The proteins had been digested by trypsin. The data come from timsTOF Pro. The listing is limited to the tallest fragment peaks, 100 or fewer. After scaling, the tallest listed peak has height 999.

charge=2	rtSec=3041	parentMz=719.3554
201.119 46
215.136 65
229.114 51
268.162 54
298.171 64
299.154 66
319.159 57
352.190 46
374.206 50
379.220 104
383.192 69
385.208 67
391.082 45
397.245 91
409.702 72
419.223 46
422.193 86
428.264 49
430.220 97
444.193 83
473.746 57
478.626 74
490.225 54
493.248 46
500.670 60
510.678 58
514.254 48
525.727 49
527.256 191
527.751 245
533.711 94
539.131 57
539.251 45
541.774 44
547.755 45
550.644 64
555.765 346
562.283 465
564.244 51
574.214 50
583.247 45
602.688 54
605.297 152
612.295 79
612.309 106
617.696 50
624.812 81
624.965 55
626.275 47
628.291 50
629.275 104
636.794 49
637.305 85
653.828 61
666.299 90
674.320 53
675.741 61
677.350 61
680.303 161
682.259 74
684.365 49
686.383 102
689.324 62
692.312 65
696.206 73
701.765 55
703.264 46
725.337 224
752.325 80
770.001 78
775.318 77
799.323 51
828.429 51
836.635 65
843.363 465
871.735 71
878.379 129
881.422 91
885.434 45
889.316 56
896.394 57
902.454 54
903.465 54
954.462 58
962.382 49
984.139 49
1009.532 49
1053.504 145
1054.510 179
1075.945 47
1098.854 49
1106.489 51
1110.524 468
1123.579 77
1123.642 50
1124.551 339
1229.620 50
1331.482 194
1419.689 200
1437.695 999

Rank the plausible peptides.
1) DLVGPIYC(cam)TASNK (prob. 99%)

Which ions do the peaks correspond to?
419.223: y4
680.303: y6
843.363: y7
1053.504: y9
527.256: y9++
1110.524: y10
555.765: y10++
605.297: y11++
385.208: b4
1437.695: parent
374.206: PIY internal
1054.510: y9 iso1

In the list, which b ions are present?
b4.